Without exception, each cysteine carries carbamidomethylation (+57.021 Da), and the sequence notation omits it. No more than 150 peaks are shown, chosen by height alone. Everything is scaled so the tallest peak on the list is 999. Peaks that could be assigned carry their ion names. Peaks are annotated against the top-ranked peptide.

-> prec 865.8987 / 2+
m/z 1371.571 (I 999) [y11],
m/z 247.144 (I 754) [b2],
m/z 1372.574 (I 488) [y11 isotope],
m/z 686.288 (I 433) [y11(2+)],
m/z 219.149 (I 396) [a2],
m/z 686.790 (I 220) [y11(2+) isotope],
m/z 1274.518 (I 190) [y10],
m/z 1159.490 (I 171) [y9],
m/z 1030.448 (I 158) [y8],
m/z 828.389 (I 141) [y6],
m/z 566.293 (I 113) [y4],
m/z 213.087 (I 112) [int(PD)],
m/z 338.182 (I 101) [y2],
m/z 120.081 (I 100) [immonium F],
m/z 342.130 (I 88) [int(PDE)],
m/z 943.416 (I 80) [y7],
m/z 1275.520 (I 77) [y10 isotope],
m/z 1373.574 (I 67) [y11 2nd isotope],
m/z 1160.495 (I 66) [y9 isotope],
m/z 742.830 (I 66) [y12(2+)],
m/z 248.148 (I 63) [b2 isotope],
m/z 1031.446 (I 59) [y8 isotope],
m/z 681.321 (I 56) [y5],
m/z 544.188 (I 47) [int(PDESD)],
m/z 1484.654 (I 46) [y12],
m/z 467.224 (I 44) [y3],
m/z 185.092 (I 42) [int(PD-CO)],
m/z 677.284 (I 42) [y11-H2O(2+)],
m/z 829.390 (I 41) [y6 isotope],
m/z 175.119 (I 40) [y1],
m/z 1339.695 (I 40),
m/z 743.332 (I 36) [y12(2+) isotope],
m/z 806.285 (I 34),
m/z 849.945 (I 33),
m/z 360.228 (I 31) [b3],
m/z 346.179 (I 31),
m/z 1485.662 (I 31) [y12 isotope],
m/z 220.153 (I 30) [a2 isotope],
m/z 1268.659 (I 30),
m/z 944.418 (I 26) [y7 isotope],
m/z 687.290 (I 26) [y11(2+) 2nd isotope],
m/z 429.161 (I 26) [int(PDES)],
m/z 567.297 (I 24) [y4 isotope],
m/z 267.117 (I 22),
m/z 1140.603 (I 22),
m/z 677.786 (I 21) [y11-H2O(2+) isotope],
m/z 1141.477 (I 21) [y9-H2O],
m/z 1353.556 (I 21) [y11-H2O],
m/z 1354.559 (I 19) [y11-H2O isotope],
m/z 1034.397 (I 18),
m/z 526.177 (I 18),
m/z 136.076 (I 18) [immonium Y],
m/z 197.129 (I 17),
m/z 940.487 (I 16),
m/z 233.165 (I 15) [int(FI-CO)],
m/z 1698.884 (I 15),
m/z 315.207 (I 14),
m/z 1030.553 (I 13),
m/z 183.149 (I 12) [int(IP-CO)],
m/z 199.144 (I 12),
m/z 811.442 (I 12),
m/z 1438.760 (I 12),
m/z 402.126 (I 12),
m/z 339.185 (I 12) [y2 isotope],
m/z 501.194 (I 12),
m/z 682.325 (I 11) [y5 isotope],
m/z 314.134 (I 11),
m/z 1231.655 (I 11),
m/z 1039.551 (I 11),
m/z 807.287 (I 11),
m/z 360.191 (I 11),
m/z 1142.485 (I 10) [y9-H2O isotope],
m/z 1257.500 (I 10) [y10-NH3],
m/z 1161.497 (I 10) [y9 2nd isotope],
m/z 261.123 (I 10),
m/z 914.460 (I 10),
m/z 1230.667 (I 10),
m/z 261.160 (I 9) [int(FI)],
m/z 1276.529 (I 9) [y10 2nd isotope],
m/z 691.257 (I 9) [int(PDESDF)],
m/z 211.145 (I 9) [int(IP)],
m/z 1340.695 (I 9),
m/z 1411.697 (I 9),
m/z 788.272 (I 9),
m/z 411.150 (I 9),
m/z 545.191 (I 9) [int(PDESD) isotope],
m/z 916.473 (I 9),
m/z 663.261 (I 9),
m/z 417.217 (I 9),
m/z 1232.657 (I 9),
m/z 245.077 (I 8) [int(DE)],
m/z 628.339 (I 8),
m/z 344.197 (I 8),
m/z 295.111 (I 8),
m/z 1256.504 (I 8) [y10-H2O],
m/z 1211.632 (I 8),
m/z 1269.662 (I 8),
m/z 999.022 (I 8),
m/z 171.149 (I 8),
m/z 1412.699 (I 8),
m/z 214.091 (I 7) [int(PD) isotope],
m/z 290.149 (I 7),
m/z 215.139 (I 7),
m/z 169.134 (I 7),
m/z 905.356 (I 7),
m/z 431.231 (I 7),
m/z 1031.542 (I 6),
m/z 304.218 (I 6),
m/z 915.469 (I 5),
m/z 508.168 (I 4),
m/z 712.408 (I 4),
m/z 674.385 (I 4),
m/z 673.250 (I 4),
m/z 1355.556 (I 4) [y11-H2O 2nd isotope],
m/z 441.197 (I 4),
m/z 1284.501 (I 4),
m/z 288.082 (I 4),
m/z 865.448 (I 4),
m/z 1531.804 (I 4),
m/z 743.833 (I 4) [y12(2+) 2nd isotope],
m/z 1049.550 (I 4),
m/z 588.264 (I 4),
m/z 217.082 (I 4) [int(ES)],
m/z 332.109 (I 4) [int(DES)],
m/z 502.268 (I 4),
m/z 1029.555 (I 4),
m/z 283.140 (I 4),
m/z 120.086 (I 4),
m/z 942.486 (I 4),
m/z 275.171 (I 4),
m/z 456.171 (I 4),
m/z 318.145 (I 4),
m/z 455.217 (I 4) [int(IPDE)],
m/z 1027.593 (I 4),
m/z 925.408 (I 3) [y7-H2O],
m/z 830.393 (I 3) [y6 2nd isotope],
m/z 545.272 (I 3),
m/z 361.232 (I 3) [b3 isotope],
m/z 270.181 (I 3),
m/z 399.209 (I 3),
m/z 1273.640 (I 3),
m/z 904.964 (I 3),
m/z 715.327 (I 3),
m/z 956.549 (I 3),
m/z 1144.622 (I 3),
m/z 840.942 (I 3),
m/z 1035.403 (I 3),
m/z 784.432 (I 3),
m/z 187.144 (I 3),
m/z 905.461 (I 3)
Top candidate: VFIPDESDFDVEYR (prob. 99%)
PTMs: none | Monoisotopic mass: 1729.7835 Da | Error: -0.4 ppm | Intensity explained: 88% | Bonds covered: 12 of 13 | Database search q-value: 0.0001 | Source protein: Ssr2554 protein (ssr2554, P73961) | Protein positions: 2-15 | Organism: Synechocystis sp. | Order taken from the database: V1-F2
Probably co-isolated: DGDNVTIGQPYVAGATVEGEILSHR (3+, m/z 866.76): 288.082 b3; 399.209 y3; 402.126 b4; 501.194 b5; 715.327 b7; 811.442 y7; 940.487 y8; 1039.551 y9; 1140.603 y10; 1211.632 y11; 1268.659 y12; 1339.695 y13; 1438.760 y14; 1698.884 y16

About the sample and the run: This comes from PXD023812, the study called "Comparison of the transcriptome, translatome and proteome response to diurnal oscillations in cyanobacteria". Species: Synechocystis sp. PCC 6803 substr. GT-I. For digestion, trypsin was used. The mass spectrometer used was Q Exactive HF, with HCD as the fragmentation method.